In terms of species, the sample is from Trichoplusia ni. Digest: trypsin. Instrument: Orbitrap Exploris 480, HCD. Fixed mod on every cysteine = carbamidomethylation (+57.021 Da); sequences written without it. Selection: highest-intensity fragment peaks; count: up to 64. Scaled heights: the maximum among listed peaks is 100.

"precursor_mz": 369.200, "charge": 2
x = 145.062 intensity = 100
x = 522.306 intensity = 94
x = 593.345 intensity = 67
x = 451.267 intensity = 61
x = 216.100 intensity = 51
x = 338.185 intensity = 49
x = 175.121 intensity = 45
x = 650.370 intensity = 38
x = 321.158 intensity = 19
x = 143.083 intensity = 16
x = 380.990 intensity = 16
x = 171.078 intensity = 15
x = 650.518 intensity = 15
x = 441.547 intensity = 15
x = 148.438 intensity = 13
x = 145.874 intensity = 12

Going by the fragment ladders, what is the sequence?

Since the precursor at m/z 369.200 has charge 2+, its neutral mass is 736.385 Da.

y fragments, read from the C-terminus, starting with one water and one proton (19.018):
y1 175.121: +156.103 = R
y2 338.185: +163.064 = Y
y3 451.267: +113.082 = L/I
y4 522.306: +71.039 = A
y5 593.345: +71.039 = A
y6 650.370: +57.025 = G
From the last y ion to the intact peptide (MH+): 87.02 = S

b ions read from the N-terminal end; the starting point is a proton (1.007):
b2 145.062: +144.055 = a gap, perhaps G + S
b3 216.100: +71.038 = A

The match is the peptide SGAALYR. Its calculated mass is 736.387 Da. These steps cannot tell L from I.

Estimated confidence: 0.99
Fragment matches: 143.083 internal AA, 145.062 b2, 175.121 y1, 216.100 b3, 321.158 y2-NH3, 338.185 y2, 451.267 y3, 522.306 y4, 593.345 y5, 650.370 y6